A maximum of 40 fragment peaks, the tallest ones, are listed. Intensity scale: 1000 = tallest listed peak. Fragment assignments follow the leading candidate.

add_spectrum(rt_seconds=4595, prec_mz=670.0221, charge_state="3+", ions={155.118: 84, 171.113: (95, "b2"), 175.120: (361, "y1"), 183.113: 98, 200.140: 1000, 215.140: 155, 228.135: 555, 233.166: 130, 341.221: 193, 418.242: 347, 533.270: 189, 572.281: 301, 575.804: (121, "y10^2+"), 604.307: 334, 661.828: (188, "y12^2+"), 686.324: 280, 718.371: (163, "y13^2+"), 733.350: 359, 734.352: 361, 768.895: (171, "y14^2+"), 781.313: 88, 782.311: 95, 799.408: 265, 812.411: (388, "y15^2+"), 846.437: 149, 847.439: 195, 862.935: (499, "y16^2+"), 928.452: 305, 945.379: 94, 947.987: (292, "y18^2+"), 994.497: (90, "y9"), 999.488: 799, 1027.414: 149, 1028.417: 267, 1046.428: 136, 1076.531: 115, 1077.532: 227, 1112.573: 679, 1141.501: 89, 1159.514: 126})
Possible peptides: {"LGLTSTLGDRPSIGNYTSR": 0.99}
Modifications: none | Formula: C85H142N26O30 | Share of listed intensity explained: 22% | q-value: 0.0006
Probably mixed in: NIIAELNPNADR (2+), giving b2 228.135, b3 341.221, y5 572.281, y6 686.324, y7 799.408, y8 928.452, y9 999.488, y10 1112.573

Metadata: This sample is of Bombyx mori origin. Conditions of this sample: material: whole animal; time: pupa, day 3 post-pupation; stage: pupa. Digestion: trypsin. For these measurements the instrument was Orbitrap Exploris 480 and fragmentation was done by HCD.